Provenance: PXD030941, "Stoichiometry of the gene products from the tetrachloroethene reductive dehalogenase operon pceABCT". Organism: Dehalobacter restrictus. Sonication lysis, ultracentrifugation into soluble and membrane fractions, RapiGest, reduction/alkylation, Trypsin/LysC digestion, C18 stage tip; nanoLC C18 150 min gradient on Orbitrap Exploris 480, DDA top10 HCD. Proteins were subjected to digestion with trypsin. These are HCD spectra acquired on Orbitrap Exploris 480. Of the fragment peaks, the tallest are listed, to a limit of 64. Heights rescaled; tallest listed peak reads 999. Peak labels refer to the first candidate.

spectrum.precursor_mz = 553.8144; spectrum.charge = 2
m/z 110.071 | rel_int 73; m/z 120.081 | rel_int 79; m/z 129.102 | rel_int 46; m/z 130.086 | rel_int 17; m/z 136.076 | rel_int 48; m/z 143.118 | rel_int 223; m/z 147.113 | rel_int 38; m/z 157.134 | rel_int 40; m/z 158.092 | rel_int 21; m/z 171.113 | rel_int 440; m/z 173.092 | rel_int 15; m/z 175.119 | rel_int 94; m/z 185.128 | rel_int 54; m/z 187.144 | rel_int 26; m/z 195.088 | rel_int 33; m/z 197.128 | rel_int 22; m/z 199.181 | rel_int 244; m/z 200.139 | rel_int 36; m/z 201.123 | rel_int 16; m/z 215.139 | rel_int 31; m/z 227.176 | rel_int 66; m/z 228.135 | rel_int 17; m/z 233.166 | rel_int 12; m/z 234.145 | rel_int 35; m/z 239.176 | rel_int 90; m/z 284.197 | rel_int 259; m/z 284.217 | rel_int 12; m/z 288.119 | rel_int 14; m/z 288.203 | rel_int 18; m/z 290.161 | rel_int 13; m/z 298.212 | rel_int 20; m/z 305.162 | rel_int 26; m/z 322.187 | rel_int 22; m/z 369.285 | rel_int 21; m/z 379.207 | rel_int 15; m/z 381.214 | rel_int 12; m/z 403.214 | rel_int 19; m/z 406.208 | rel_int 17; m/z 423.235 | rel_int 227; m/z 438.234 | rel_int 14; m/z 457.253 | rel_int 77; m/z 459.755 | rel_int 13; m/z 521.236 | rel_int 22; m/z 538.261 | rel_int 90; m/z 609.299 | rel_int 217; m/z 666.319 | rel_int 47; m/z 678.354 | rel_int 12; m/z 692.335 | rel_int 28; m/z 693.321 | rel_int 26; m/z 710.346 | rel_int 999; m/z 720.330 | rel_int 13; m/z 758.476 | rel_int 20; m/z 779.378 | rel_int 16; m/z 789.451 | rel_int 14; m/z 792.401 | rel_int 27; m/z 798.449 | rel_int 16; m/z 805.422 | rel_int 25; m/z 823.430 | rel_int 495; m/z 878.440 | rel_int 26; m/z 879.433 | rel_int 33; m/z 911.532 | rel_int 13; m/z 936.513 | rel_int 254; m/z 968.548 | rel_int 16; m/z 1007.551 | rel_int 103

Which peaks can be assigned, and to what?
175.12: y1 +R, 322.19: y2 +F, 423.24: y3 +T, 538.26: y4 +D, 609.30: y5 +A, 710.35: y6 +T, 823.43: y7 +I, 936.51: y8 +L, 1007.55: y9 +A, 171.11: b2 +VA, 284.20: b3 +L, 158.09: y1-NH3, 305.16: y2-NH3, 406.21: y3-NH3, 521.24: y4-NH3, 692.34: y6-H2O, 693.32: y6-NH3, 805.42: y7-H2O, 403.21: y7-H2O++, 459.76: y8-H2O++, 143.12: a2, 157.13: int AL-CO, 173.09: int TA, 185.13: int AL, 187.14: int IT-CO, 197.13: int IT-H2O, 199.18: int LI-CO, 215.14: int IT, 227.18: int LI, 288.12: int TAD, 298.21: int ALI, 120.08: Imm-F

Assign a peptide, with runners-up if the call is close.
VALITADTFR [high]

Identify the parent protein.
Flagellar biosynthesis protein FlhF (flhF, A0A857DJX5), residues 232 to 241.

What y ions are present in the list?
y1, y2, y3, y4, y5, y6, y7, y8 and y9.